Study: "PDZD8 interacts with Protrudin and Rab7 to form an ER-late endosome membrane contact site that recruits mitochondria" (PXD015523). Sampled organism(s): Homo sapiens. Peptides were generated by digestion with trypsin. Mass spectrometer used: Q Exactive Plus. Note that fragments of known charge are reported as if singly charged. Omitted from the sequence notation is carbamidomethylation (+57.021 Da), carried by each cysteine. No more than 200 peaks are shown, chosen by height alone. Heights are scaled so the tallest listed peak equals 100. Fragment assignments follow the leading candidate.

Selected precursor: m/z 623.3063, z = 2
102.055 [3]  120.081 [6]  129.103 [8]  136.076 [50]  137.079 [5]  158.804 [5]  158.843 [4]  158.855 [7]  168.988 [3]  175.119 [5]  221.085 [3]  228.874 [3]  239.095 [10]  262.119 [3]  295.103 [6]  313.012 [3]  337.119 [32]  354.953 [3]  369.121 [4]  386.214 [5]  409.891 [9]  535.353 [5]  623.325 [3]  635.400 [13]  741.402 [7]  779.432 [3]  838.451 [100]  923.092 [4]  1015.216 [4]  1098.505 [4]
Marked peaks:
ion	m/z
y1+ +R	175.119
y4+ +PGG	386.214
y9+	741.402
y10+ +P	838.451
b2+ +(+42.01)-MY	337.119
imm. Y	136.076
imm. Y isotope	137.079
Candidate peptides:
#1 (+42.01)-MYAPGGAGLPGGR (prob. 0.90)
Modified residues: acetylation on the N-terminus
Error: +0.7 ppm
Share of listed intensity explained: 63%
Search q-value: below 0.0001
Protein match: Transmembrane protein 127 (TMEM127, O75204)
Location: 1-13